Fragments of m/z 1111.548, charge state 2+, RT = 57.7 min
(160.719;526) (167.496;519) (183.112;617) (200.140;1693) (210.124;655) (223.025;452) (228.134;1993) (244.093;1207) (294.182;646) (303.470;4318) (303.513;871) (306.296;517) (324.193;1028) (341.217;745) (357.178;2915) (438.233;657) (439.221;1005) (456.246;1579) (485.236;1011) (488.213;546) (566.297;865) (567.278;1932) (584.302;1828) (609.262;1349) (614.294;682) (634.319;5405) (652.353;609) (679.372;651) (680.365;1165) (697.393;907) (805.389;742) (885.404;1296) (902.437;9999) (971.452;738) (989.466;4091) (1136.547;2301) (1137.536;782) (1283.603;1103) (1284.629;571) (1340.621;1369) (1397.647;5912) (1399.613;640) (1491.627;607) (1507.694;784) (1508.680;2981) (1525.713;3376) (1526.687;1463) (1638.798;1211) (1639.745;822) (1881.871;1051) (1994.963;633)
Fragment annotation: 294.182: y2 +FK; 634.319: y5 +PNE; 805.389: y7 +GN; 902.437: y8 +P; 989.466: y9 +S; 1136.547: y10 +F; 1283.603: y11 +F; 1340.621: y12 +G; 1397.647: y13 +G; 1525.713: y14 +Q; 1638.798: y15 +I; 1881.871: y17 +DQ; 1994.963: y18 +I; 228.134: b2 +QV; 341.217: b3 +I; 456.246: b4 +D; 584.302: b5 +Q; 697.393: b6 +I; 885.404: y8-NH3; 971.452: y9-H2O; 1507.694: y14-H2O; 1508.680: y14-NH3; 210.124: b2-H2O; 324.193: b3-NH3; 438.233: b4-H2O; 439.221: b4-NH3; 566.297: b5-H2O; 567.278: b5-NH3; 679.372: b6-H2O; 680.365: b6-NH3; 200.140: a2; 244.093: int. DQ; 357.178: int. IDQ; 485.236: int. DQIQ; 488.213: int. PNEF; 609.262: int. PGNPNE
Likeliest peptide: QVIDQIQGGFFSPGNPNEFK (confidence 0.99)
Protein's organism: Drosophila melanogaster
Precursor neutral mass: 2221.081 Da
Stretches of unproven order: Q1-V2, G14-N15, P16-E18, F19-K20

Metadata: Taxonomy: Drosophila melanogaster. The study examines how synthetic foldamers that mimic double-stranded DNA affect the chromatin-bound proteome, with a focus on interference with the origin recognition complex. Drosophila cells were grown with 10 µM foldamer or without foldamer for 48 h, then separated into subcellular fractions for proteomic comparison. Experimental condition: material: cultured cells; medium: Schneider's Drosophila medium; time: 48 h. Proteins were proteolysed with trypsin. Data were collected with HCD fragmentation on Q Exactive HF.